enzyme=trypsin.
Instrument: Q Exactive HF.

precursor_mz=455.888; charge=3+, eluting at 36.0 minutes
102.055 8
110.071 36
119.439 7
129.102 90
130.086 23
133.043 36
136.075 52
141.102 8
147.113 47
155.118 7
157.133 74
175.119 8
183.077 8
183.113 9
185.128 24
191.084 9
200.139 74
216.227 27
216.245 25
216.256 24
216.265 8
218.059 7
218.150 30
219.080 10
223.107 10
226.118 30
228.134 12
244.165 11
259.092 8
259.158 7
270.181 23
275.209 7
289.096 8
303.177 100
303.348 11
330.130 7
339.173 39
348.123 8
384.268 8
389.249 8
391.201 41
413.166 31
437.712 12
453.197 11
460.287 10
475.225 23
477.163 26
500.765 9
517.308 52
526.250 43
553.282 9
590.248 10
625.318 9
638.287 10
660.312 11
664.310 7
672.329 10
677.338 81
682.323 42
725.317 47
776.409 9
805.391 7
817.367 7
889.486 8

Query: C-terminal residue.
Residue: lysine (K).

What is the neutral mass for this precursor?
Neutral mass = 3 × (m/z − 1.00728) = 1364.642 Da.

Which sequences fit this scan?
  M(ox)AEELVC(cam)GANKK - firm

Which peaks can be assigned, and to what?
immonium E at 102.055 | y(1)-H2O at 129.102 | y(1)-NH3 at 130.086 | immonium C(cam) at 133.043 | y(1) at 147.113 | a(2) at 191.084 | b(2) at 219.080 | y(5)(2+) at 259.158 | y(2) at 275.209 | int(C(cam)GA) at 289.096 | int(AEE) at 330.130 | y(6)(2+) at 339.173 | b(3) at 348.123 | y(3) at 389.249 | b(4)-CH4SO at 413.166 | y(4) at 460.287 | b(4) at 477.163 | y(9)-H2O(2+) at 500.765 | y(5) at 517.308 | b(5)-CH4SO at 526.250 | b(5) at 590.248 | b(6)-CH4SO at 625.318 | y(6)-NH3 at 660.312 | y(6) at 677.338 | y(7) at 776.409 | y(8) at 889.486

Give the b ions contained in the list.
b2, b3, b4 and b5.